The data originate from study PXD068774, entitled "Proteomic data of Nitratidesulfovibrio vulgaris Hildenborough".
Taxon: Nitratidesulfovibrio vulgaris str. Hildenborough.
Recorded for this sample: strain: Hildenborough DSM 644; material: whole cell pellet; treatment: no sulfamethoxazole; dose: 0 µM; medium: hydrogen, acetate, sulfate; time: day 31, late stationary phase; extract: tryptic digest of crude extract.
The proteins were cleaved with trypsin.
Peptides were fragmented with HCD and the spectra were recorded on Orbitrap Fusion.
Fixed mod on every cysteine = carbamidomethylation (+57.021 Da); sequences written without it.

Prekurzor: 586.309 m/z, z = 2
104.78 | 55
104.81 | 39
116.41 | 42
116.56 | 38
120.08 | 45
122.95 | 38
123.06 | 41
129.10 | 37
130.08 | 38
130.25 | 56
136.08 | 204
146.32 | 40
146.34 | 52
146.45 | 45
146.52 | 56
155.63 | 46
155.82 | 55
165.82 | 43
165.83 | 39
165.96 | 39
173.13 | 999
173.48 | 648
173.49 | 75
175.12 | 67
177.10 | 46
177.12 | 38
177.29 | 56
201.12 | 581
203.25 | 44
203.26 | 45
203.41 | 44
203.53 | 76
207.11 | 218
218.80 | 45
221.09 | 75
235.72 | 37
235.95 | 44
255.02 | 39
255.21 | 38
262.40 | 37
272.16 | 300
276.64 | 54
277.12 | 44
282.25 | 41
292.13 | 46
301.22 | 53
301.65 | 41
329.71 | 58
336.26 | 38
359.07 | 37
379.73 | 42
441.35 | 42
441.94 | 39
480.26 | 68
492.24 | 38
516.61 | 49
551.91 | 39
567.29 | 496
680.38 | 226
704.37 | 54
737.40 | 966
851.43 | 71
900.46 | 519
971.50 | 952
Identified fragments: 175.12: y1 +R, 480.26: y4 +SAF, 567.29: y5 +S, 680.38: y6 +I, 737.40: y7 +G, 900.46: y8 +Y, 971.50: y9 +A, 201.12: b2 +SI, 272.16: b3 +A, 173.13: a2, 221.09: int YG, 292.13: int AYG, 120.08: F immonium, 136.08: Y immonium
Peptide: SIAYGISSAFR (99%)
PTMs: none; Chemical formula: C53H82N14O16; Intensity explained: 64%; Cleavages seen: 7 of 10; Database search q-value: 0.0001; From protein: Enoyl-[acyl-carrier-protein] reductase [NADH] (fabI, Q72DY5); Observed mass: 1170.603 Da; Stretches of unproven order: S1-I2, S8-F10